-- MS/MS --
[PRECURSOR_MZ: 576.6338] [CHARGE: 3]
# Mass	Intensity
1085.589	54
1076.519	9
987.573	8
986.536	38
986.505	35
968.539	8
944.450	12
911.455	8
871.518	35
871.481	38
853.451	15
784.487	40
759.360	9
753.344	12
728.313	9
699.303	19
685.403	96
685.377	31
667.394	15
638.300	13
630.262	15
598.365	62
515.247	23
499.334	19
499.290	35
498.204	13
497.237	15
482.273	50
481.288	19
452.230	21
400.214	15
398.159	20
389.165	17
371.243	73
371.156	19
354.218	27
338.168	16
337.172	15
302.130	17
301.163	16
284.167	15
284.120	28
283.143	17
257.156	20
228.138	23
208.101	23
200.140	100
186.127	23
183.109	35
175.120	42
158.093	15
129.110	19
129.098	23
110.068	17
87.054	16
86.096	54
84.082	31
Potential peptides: {"NLDDGKVDSVSVQPVR": "99%"}
Chemical formula: C72H122N22O27
Mass error: -3.1 ppm
Order not fixed by the main ion series: N1-L2, D3-K6, P14-V15
Marked peaks: 84.082: imm K-NH3; 86.096: imm L/I; 87.054: a1; 158.093: y1-NH3; 175.120: y1; 186.127: y3++; 200.140: a2; 228.138: b2; 257.156: y2-NH3; 354.218: y3-NH3; 371.243: y3; 481.288: y4-H2O; 482.273: y4-NH3; 499.290: y4; 598.365: y5; 667.394: y6-H2O; 685.403: y6; 784.487: y7; 871.518: y8; 944.450: b9; 968.539: y9-H2O; 986.536: y9; 1085.589: y10

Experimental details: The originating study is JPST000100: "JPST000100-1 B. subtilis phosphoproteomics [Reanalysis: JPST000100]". The sample under study is from Bacillus subtilis. Experimental condition: extract: phosphopeptide enrichment. Peptides were generated by digestion with trypsin. Acquisition instrument: TripleTOF 5600.